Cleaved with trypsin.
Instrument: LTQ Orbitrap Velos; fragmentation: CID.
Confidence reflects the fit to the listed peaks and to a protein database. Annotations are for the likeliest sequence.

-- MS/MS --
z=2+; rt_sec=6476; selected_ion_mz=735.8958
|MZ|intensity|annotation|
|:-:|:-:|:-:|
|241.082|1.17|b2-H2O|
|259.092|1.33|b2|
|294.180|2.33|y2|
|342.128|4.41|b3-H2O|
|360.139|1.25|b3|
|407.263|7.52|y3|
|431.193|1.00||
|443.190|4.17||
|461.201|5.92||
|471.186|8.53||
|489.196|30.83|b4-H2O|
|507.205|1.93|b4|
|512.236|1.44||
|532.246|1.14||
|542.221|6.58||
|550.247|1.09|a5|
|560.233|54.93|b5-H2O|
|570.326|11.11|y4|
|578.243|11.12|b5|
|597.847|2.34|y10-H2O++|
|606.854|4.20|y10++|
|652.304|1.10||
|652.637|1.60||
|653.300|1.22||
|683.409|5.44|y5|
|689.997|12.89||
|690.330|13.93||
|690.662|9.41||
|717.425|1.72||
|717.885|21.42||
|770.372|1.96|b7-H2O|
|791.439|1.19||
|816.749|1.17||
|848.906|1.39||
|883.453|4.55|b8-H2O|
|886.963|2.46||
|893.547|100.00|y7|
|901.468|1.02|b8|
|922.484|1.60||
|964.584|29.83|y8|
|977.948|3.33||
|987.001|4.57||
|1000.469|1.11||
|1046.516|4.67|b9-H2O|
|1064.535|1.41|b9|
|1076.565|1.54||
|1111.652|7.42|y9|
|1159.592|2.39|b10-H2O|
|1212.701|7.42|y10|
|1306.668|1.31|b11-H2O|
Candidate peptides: {"EETFAPILYLFK": 0.99}
Modifications: none
Chemical formula: C73H107N13O19
Calculated mass: 1469.7806 Da
Precursor mass error: -2.4 ppm
Intensity explained: 73%